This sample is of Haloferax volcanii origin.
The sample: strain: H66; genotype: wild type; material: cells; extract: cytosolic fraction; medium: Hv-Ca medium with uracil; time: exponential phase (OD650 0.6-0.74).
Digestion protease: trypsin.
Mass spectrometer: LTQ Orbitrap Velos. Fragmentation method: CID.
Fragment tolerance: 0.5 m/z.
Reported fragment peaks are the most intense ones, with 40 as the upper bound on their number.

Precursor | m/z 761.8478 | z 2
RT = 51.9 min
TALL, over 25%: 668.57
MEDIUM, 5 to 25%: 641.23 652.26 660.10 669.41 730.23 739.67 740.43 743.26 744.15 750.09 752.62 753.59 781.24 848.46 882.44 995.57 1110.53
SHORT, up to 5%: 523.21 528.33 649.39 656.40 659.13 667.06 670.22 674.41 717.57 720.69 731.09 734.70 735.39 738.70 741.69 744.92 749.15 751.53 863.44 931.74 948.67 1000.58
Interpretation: ALDLDLTEEDM(ox)NK (99%)
Mods: oxidation on M11
Matched intensity: 20%
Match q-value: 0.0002
Source protein: DNA-directed RNA polymerase subunit Rpo1N (rpo1N, A0A558GC89)
Protein's organism: Haloferax volcanii
Precursor neutral mass: 1521.681 Da
Residues whose order the peaks leave open: A1-L4, D10-K13
Assigned peaks: y4 523.21, b5 528.33, b6 641.23, y5 652.26, p-H2O^2+ 752.62, y6 781.24, y7 882.44, y8 995.57, b9 1000.58, y9 1110.53